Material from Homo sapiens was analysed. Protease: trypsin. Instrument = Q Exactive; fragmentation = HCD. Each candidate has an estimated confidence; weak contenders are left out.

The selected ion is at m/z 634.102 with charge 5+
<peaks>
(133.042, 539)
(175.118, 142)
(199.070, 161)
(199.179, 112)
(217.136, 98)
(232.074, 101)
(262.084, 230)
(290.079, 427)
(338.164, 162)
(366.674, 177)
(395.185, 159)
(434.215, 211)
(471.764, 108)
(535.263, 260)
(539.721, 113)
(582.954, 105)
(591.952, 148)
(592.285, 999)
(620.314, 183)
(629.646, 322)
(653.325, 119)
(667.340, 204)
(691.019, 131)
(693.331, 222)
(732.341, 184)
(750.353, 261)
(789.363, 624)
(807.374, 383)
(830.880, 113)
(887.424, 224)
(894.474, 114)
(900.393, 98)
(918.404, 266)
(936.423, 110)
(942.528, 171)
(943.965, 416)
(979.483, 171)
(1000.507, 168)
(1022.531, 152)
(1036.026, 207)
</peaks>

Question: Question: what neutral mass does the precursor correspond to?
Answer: The value is 3165.474 Da, the product of (m/z − 1.00728) and 5.

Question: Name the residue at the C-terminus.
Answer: R (arginine).

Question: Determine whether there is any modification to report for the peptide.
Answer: Yes, the following: carbamidomethylation on C1, carbamidomethylation on C19 and carbamidomethylation on C26.

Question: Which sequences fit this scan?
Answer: C[Carbamidomethyl]EYSAHKEGVLKEEILLAC[Carbamidomethyl]EGGTGTC[Carbamidomethyl]VR (99%)

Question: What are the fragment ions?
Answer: {"a1": 133.042, "y1": 175.118, "internal AC[Carbamidomethyl]": 232.074, "a2": 262.084, "b2": 290.079, "y6-H2O^2": 338.164, "y7-H2O^2": 366.674, "y8-H2O^2": 395.185, "y3": 434.215, "y4": 535.263, "y10-H2O^2": 539.721, "b15^3": 591.952, "y5": 592.285, "b16^3": 629.646, "b17^3": 667.340, "b18^3": 691.019, "y6": 693.331, "y7-H2O": 732.341, "y7": 750.353, "y8-H2O": 789.363, "y8": 807.374, "b14^2": 830.880, "b15^2": 887.424, "y9-H2O": 918.404, "y9": 936.423, "b16^2": 943.965, "b17^2": 1000.507, "b18^2": 1036.026}

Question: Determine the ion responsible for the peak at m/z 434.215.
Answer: At m/z 434.215 the ion is y3, which denotes the last 3 residues (CVR), charge 1+.